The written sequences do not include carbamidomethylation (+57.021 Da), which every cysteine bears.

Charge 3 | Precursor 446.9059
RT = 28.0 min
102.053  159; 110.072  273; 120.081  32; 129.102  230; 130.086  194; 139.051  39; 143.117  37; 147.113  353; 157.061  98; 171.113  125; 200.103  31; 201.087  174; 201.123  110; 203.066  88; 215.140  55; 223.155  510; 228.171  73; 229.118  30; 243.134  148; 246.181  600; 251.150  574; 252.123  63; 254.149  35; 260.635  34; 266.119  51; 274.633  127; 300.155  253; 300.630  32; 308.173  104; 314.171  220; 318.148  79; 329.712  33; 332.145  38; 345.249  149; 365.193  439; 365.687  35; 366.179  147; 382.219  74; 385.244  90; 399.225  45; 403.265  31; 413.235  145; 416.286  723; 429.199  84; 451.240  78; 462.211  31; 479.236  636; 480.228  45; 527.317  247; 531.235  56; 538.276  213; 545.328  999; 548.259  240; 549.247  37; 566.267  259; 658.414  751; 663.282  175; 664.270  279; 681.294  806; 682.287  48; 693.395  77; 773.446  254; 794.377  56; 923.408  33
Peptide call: HIGGNSDLEAVVK (prob. 99%)
Elemental formula: C57H95N17O20
Precursor error: +1.4 ppm
Share of listed intensity explained: 88%
Cleavages seen: 11 of 12
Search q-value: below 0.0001
From protein: Glutaredoxin domain-containing protein (SMACR_03922, A0A8S9A1F4)
Location: 166-178
Protein's organism: Sordaria macrospora
Order not fixed by the main ion series: H1-I2
Annotated peaks:
102.053  159 [unassigned]; 110.072  273 [imm. H]; 120.081  32 [unassigned]; 129.102  230 [y1-H2O]; 130.086  194 [y1-NH3]; 139.051  39 [unassigned]; 143.117  37 [int(IG-CO)]; 147.113  353 [y1]; 157.061  98 [unassigned]; 171.113  125 [int(IG)]; 200.103  31 [unassigned]; 201.087  174 [int(EA)]; 201.123  110 [int(DL-CO)]; 203.066  88 [int(SD)]; 215.140  55 [int(LE-CO)]; 223.155  510 [a2]; 228.171  73 [y2-H2O]; 229.118  30 [int(DL)]; 243.134  148 [int(LE)]; 246.181  600 [y2]; 251.150  574 [b2]; 252.123  63 [unassigned]; 254.149  35 [unassigned]; 260.635  34 [unassigned]; 266.119  51 [unassigned]; 274.633  127 [b6-H2O 2+]; 300.155  253 [int(EAV)]; 300.630  32 [unassigned]; 308.173  104 [b3]; 314.171  220 [int(LEA)]; 318.148  79 [unassigned]; 329.712  33 [y6 2+]; 332.145  38 [b7-H2O 2+]; 345.249  149 [y3]; 365.193  439 [b4]; 365.687  35 [unassigned]; 366.179  147 [unassigned]; 382.219  74 [unassigned]; 385.244  90 [unassigned]; 399.225  45 [int(EAVV)]; 403.265  31 [unassigned]; 413.235  145 [unassigned]; 416.286  723 [y4]; 429.199  84 [int(DLEA)]; 451.240  78 [a5]; 462.211  31 [b9 2+]; 479.236  636 [b5]; 480.228  45 [unassigned]; 527.317  247 [y5-H2O]; 531.235  56 [unassigned]; 538.276  213 [a6]; 545.328  999 [y5]; 548.259  240 [b6-H2O]; 549.247  37 [unassigned]; 566.267  259 [b6]; 658.414  751 [y6]; 663.282  175 [b7-H2O]; 664.270  279 [b7-NH3]; 681.294  806 [b7]; 682.287  48 [unassigned]; 693.395  77 [unassigned]; 773.446  254 [y7]; 794.377  56 [b8]; 923.408  33 [unassigned]

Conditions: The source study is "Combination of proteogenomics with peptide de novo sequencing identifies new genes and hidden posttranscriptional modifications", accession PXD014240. Sample organism: Sordaria macrospora. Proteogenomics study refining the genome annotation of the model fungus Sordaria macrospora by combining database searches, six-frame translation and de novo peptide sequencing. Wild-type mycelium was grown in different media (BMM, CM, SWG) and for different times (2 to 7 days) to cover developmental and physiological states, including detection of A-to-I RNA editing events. Sample details: strain: R19027 (wild type); genotype: wild type; genome: PRJNA391581; material: mycelium; time: 7 days; medium: BMM liquid medium; method: trypsin digestion, pH 8. The protein sample was treated with trypsin for digestion.